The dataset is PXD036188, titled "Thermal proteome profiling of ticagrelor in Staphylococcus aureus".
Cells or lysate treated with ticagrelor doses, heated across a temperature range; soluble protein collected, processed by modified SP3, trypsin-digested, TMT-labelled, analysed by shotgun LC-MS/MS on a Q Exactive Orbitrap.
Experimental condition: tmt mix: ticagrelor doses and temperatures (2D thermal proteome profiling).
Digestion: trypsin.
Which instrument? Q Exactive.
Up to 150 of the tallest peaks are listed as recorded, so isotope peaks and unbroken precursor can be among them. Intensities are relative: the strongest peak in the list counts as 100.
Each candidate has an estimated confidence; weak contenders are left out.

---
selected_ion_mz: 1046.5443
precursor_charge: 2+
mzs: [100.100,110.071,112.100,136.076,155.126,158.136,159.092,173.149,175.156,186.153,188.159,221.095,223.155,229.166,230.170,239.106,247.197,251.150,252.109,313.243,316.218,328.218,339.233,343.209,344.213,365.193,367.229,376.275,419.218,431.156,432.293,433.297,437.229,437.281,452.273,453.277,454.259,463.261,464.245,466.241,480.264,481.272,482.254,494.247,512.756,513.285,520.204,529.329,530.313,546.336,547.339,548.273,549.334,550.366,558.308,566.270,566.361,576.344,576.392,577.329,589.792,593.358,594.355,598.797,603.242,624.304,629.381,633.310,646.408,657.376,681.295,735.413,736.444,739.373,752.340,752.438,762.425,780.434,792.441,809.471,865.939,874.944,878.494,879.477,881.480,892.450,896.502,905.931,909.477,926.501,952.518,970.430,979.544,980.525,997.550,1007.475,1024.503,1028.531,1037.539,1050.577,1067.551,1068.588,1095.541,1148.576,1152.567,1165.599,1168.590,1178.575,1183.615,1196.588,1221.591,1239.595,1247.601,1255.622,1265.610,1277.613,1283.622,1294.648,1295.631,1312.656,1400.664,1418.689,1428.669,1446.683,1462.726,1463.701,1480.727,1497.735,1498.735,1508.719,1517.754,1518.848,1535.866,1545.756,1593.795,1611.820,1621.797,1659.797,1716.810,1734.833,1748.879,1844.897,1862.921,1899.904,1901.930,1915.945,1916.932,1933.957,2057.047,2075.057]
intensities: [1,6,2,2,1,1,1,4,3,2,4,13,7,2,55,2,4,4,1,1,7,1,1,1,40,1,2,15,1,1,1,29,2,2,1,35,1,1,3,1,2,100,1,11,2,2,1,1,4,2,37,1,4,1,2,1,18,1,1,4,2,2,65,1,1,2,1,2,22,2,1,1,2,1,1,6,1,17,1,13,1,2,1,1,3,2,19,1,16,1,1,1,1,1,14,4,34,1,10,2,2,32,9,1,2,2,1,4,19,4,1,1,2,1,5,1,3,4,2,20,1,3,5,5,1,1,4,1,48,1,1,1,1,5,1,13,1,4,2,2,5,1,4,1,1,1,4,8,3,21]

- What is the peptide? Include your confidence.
  (tmt)-NHIWEDATSYVNGK(tmt) (99%)

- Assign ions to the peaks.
  y_1 at 376.275; y_2 at 433.297; y_3 at 547.339; y_4 at 646.408; y_5 at 809.471; y_6 at 896.502; y_7 at 997.550; y_8 at 1068.588; y_9 at 1183.615; y_10 at 1312.656; y_11 at 1498.735; y_12 at 1611.820; y_13 at 1748.879; y_13++ at 874.944; b_1 at 344.213; b_2 at 481.272; b_3 at 594.355; b_4 at 780.434; b_5 at 909.477; b_6 at 1024.503; b_7 at 1095.541; b_7++ at 548.273; b_8 at 1196.588; b_8++ at 598.797; b_9 at 1283.622; b_10 at 1446.683; b_11 at 1545.756; b_12 at 1659.797; b_13 at 1716.810; y_3-H2O at 529.329; y_3-NH3 at 530.313; y_4-NH3 at 629.381; y_5-NH3 at 792.441; y_6-H2O at 878.494; y_6-NH3 at 879.477; y_7-H2O at 979.544; y_7-NH3 at 980.525; y_8-H2O at 1050.577; y_9-H2O at 1165.599; y_10-H2O at 1294.648; y_10-NH3 at 1295.631; y_11-H2O at 1480.727; y_12-H2O at 1593.795; y_13-H2O++ at 865.939; b_2-H2O at 463.261; b_2-NH3 at 464.245; b_3-H2O at 576.344; b_3-NH3 at 577.329; b_4-H2O at 762.425; b_5-NH3 at 892.450; b_6-NH3 at 1007.475; b_8-H2O at 1178.575; b_8-H2O++ at 589.792; b_9-H2O at 1265.610; b_9-H2O++ at 633.310; b_10-H2O at 1428.669; a_1 at 316.218; a_2 at 453.277; a_3 at 566.361; a_4 at 752.438; a_5 at 881.480; a_7 at 1067.551; a_8 at 1168.590; a_9 at 1255.622; a_10 at 1418.689; a_11 at 1517.754; parent-H2O++ at 1037.539; int HI-CO at 223.155; int HI at 251.150; int WED at 431.156; int HIW at 437.229; int HIWE at 566.270; H immonium at 110.071; Y immonium at 136.076; W immonium at 159.092; tag ion at 230.170